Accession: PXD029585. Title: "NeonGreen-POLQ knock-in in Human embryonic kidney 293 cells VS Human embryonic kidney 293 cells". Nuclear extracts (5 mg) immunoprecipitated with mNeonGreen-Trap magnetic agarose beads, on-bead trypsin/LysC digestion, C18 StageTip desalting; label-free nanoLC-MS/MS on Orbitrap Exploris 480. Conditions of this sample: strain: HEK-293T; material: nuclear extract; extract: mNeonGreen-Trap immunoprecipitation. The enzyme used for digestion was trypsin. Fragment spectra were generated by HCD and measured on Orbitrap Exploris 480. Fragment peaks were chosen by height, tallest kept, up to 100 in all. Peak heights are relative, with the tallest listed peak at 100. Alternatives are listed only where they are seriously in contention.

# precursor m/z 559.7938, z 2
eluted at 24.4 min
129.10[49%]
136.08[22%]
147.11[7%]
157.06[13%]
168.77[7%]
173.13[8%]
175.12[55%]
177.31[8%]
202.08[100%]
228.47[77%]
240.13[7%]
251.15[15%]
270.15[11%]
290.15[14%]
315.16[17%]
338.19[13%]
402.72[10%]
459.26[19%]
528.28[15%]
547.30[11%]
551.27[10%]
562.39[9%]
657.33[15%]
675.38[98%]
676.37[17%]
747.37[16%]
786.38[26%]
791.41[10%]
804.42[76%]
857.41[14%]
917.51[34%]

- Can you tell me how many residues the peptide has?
  10 residues in total.

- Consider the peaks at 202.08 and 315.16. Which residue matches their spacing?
  Subtraction gives 113.08, which matches the residue mass of leucine or isoleucine (L/I) (113.08).

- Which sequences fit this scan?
  SNLEGSLKDR
How sure: secure

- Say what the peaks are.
  175.12 -> y1+, 202.08 -> b2+, 290.15 -> y2+, 315.16 -> b3+, 338.19 -> y6++, 459.26 -> y8++, 675.38 -> y6+, 804.42 -> y7+, 917.51 -> y8+